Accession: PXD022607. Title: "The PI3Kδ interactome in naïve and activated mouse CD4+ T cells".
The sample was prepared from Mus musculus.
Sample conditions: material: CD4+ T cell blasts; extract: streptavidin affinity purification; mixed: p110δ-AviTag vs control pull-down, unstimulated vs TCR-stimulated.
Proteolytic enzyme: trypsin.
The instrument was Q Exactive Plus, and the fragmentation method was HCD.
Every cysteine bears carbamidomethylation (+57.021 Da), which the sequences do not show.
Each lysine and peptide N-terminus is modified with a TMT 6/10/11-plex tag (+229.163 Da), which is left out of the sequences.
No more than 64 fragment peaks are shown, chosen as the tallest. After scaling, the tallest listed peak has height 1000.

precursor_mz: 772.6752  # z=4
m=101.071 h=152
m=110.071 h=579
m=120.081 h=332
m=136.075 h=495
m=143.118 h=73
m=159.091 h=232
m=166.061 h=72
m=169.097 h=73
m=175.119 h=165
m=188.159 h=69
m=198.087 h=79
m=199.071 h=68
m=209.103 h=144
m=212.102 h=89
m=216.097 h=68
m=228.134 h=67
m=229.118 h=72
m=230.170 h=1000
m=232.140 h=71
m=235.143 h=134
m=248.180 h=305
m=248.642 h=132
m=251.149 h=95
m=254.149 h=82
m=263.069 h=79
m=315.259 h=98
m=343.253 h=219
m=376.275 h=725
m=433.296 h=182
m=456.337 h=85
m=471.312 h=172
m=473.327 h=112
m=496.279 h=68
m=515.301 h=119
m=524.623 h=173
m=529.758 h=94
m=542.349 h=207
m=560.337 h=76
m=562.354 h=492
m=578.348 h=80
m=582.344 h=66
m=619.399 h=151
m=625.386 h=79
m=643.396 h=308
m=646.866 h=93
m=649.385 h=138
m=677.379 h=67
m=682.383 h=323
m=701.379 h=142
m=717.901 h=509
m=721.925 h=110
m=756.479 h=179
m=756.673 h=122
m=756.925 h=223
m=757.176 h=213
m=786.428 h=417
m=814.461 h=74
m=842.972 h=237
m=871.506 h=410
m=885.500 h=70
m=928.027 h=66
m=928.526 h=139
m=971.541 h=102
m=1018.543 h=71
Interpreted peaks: {"immonium Q": 101.071, "immonium H": 110.071, "immonium W": 159.091, "internal QS-H2O": 198.087, "internal HA": 209.103, "internal QS": 216.097, "internal LD": 229.118, "whole tag": 230.170, "internal IH": 251.149, "internal DM[Oxidation]": 263.069, "a1": 315.259, "b1": 343.253, "y1": 376.275, "b2": 471.312, "y9+++": 524.623, "b3": 542.349, "y2": 562.354, "y5++": 582.344, "b4-H2O": 625.386, "b4": 643.396, "y6++": 646.866, "y3": 677.379, "y7++": 682.383, "y8++": 717.901, "b5": 756.479, "p-CH4SO++++": 756.673, "p-CH4SO++++ isotope": 756.925, "p-CH4SO++++ 2nd isotope": 757.176, "y9++": 786.428, "y10++": 842.972, "b6": 871.506, "y12++": 928.027, "y12++ isotope": 928.526, "y13++": 971.541, "b7": 1018.543}
Best candidate: LQATLDM[Oxidation]QSGIIHAAEEKDWK
Estimated confidence: 99%
Modified residues: oxidation on M7
Calculated mass: 3086.6679 Da
Error: +1.2 ppm
Matched intensity: 69%
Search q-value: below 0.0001
Protein match: 26S proteasome non-ATPase regulatory subunit 11 (Psmd11, Q8BG32)
Species: Mus musculus
Precursor neutral mass: 3086.672 Da